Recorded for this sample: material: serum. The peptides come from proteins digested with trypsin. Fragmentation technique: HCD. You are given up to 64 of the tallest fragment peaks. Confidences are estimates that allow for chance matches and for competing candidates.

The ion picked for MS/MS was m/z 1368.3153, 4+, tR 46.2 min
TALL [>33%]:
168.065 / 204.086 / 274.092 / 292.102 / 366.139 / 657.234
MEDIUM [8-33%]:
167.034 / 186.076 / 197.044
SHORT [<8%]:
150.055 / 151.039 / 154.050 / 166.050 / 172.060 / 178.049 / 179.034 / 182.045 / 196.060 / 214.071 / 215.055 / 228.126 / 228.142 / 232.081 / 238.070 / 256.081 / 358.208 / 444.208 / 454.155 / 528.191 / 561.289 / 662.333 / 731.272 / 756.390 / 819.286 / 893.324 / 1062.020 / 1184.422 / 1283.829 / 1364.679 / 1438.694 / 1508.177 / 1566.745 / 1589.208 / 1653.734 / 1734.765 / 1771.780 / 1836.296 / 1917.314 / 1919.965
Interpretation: SVQEIQATFFYFTPNK, glycosylated (about 3550 Da of glycan, composition uncertain), good, 90%
Neutral mass: 5469.232 Da
What each peak is: 168.065 HexNAc-2H2O | 186.076 HexNAc-H2O | 204.086 HexNAc | 274.092 NeuAc-H2O | 292.102 NeuAc | 358.208 y3 | 366.139 HexHexNAc | 444.208 b4 | 528.191 Hex2HexNAc | 657.234 HexHexNAcNeuAc | 756.390 b7 | 1062.020 Y1^2 | 1919.965 Y0